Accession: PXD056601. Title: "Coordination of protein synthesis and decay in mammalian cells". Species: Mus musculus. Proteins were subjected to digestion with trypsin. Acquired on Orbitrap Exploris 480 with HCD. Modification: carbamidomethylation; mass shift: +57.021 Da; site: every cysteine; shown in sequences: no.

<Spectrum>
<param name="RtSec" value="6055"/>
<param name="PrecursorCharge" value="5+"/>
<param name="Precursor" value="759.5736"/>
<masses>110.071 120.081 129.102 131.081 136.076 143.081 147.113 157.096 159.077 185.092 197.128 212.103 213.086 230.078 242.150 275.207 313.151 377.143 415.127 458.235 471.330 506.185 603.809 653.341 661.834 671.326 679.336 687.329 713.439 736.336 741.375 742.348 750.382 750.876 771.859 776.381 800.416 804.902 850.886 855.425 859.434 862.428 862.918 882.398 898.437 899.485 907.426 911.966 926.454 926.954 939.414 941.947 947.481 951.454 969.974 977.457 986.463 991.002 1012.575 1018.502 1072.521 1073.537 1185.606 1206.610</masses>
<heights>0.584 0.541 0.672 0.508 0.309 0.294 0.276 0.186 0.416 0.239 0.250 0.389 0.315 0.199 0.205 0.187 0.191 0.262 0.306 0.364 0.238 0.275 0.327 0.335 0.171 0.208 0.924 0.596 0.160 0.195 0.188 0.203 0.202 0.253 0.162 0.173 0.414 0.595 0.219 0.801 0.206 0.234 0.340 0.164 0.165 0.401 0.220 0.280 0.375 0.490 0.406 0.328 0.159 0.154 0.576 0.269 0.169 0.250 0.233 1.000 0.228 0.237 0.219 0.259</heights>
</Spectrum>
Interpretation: ASAMSSQLHSLTHFSDISALTGGTAHLDEDQNPVKK
Match confidence: 90%
Theoretical neutral mass: 3792.8377 Da
Precursor error: -1.6 ppm
Cleavages seen: 14 of 35
Measured neutral mass: 3792.832 Da
Order not fixed by the main ion series: A1-S2, A3-D16, G23-A25, D28-N32, P33-V34
What each peak is: y16++ = 855.425; y1-H2O = 129.102; y15++ = 804.902; immonium H = 110.071; immonium F = 120.081; a2 = 131.081; b2 = 159.077; b3-H2O = 212.103; b18-H2O++ = 941.947; y17++ = 911.966; y1 = 147.113; b19-H2O++ = 977.457; y19++ = 991.002; y4 = 471.330; y9 = 1072.521; b17++ = 907.426; b16++ = 850.886; y10 = 1185.606; y2 = 275.207; y14++ = 776.381; y11++ = 661.834; b19++ = 986.463; y18++ = 947.481